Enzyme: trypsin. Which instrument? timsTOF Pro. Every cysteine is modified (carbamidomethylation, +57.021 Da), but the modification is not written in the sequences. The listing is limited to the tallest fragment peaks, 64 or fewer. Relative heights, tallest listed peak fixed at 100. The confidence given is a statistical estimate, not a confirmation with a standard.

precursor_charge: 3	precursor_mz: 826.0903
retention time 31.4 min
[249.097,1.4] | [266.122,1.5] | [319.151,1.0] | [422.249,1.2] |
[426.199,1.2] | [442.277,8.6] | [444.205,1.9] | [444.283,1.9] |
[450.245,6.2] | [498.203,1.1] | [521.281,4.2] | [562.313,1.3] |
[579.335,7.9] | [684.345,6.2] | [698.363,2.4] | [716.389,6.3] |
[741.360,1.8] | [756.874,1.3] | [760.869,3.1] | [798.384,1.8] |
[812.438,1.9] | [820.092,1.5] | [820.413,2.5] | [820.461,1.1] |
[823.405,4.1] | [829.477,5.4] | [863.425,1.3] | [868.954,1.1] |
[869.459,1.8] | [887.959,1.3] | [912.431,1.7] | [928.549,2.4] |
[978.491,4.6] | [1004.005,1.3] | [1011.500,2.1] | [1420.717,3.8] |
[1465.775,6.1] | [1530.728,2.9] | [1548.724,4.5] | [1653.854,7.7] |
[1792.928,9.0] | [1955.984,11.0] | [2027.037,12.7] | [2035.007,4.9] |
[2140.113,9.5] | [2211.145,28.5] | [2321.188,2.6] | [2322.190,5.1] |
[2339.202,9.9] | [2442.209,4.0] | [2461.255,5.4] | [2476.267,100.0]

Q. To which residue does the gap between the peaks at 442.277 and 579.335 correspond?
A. The spacing of 137.058 matches histidine (H), whose residue mass is 137.059.

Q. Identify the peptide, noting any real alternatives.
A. {"HQALAYGGGGVAGGGASHVLHHPGLR": 0.99}

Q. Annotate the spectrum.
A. 442.277 = y4, 579.335 = y5, 716.389 = y6, 829.477 = y7, 928.549 = y8, 1465.775 = y15, 1792.928 = y20, 1955.984 = y21, 978.491 = y21++, 2027.037 = y22, 2140.113 = y23, 2211.145 = y24, 2339.202 = y25, 266.122 = b2, 450.245 = b4, 521.281 = b5, 684.345 = b6, 741.360 = b7, 798.384 = b8, 912.431 = b10, 1011.500 = b11, 1548.724 = b18, 2035.007 = b22, 562.313 = y5-NH3, 887.959 = y20-H2O++, 2321.188 = y25-H2O, 2322.190 = y25-NH3, 249.097 = b2-NH3, 319.151 = b3-H2O, 1530.728 = b18-H2O, 422.249 = a4, 820.092 = precursor-H2O+++, 820.413 = precursor-NH3+++, 2476.267 = precursor